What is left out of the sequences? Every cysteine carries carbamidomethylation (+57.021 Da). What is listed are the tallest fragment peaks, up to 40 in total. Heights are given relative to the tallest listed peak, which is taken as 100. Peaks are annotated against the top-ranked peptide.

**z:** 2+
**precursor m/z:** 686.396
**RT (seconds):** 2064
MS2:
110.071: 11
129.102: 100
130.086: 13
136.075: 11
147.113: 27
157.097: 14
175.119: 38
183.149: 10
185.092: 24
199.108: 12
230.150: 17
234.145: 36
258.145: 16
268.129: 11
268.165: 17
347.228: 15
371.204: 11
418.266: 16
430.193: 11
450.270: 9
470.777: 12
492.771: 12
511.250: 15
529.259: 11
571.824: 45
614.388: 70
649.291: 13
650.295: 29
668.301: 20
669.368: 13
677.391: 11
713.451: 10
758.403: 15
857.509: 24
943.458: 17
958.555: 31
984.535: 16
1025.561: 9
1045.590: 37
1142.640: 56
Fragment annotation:
ion	m/z
y1 +K	147.113
y2 +S	234.145
y3 +L	347.228
y4 +A	418.266
y6 +PV	614.388
y7 +V	713.451
y9 +GS	857.509
y10 +T	958.555
y11 +S	1045.590
y12 +P	1142.640
y12++	571.824
b2 +KT	230.150
b8	758.403
b11 +PVA	1025.561
y1-H2O	129.102
y1-NH3	130.086
y10-H2O++	470.777
precursor-H2O++	677.391
internal PS-CO	157.097
internal PS	185.092
internal TP	199.108
internal PVA	268.165
internal PSTGS	430.193
internal PSTGSV	529.259
Peptide call: KTPSTGSVPVALSK 0.99
From protein: Transmembrane protein 190 (TMEM190, Q8WZ59); Location: 137-150; Order not fixed by the main ion series: K1-T2, G6-S7, P9-V10

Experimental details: Species: Homo sapiens. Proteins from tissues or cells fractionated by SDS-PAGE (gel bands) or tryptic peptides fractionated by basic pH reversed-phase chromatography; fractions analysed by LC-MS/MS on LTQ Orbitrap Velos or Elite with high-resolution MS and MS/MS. Sample details: clinical group: histologically normal; time: adult; material: ovary; extract: SDS-PAGE gel protein fractionation; method: gel fractionation, LTQ Orbitrap Elite; fraction: 23. Protease: trypsin. The peptide ions were fragmented by HCD.